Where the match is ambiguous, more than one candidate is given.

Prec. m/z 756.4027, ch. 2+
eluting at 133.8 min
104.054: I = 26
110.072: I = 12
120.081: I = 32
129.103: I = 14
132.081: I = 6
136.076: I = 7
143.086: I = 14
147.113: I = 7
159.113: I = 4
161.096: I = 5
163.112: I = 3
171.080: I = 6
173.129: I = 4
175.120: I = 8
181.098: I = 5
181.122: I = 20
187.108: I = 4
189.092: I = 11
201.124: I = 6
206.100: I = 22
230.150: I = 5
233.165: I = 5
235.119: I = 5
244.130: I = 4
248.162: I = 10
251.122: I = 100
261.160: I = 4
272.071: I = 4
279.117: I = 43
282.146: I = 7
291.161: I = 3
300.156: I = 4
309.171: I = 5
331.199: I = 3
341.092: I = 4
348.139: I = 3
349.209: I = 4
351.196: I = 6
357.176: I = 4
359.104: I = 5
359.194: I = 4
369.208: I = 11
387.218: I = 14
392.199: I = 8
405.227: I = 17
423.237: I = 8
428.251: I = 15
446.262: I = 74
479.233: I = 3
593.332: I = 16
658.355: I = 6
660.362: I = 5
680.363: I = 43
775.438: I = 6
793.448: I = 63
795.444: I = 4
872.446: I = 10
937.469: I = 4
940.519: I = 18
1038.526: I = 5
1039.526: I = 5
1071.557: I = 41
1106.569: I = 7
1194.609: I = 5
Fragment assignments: {"int MF-CO": 251.122, "y4": 446.262, "y7": 793.448, "int MF": 279.117, "y6": 680.363, "y9": 1071.557, "immonium F": 120.081, "immonium M": 104.054, "y8": 940.519, "y5": 593.332, "y4-H2O": 428.251, "y1-H2O": 129.103, "y2": 248.162, "b3-H2O": 423.237, "int MFL": 392.199, "y1": 147.113, "int PTT-H2O": 282.146, "int LS": 201.124, "y7-H2O": 775.438, "int FL-CO": 233.165, "y2-H2O": 230.150, "y3": 349.209, "int LS-CO": 173.129, "int FL": 261.160, "int PTT": 300.156, "int MFLS": 479.233, "y3-H2O": 331.199}
Match: (ac)-LERMFLSFPTTK
ID confidence: 99%
Mods: acetylation on the N-terminus
Molecular formula: C70H110N16O19S
Calculated mass: 1510.7854 Da
Mass error: +3.6 ppm
Matched intensity: 68%
Bond coverage: 9 of 11
Order not shown by the fragments: L1-R3

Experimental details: The sample under study is from Homo sapiens. Sample details: material: colon mucosa biopsy; clinical group: rheumatoid arthritis, gastrointestinal healthy; method: label-free LC-MS/MS, Q Exactive Plus, positive DDA. Fragmentation = HCD.